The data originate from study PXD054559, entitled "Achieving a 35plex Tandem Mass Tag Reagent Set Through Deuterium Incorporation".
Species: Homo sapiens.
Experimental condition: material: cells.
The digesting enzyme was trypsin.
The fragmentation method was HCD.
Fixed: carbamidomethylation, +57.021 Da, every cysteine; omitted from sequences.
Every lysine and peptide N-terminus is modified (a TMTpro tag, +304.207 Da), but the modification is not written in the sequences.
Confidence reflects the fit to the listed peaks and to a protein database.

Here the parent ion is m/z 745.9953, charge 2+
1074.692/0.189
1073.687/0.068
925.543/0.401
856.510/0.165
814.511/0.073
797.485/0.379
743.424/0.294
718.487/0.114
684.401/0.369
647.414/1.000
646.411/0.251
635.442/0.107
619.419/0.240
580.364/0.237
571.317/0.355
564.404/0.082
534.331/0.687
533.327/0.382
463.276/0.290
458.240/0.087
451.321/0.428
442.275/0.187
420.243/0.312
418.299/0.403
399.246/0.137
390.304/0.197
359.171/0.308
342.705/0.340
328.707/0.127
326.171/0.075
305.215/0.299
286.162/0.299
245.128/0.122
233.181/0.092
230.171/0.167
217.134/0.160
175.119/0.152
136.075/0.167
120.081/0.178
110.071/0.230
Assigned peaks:
451.321  y1
564.404  y2
635.442  y3
1073.687  y7
418.299  b1
390.304  a1
305.215  cleaved tag
Peptide: LPEVIALK
Assignment confidence: 90%
Mods: only the fixed ones | Calculated mass: 1489.9729 Da | Mass error: +2.1 ppm | Share of listed intensity explained: 16% | Bonds covered: 4 of 7 | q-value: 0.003 | Organism: Homo sapiens | Order not shown by the fragments: P2-I5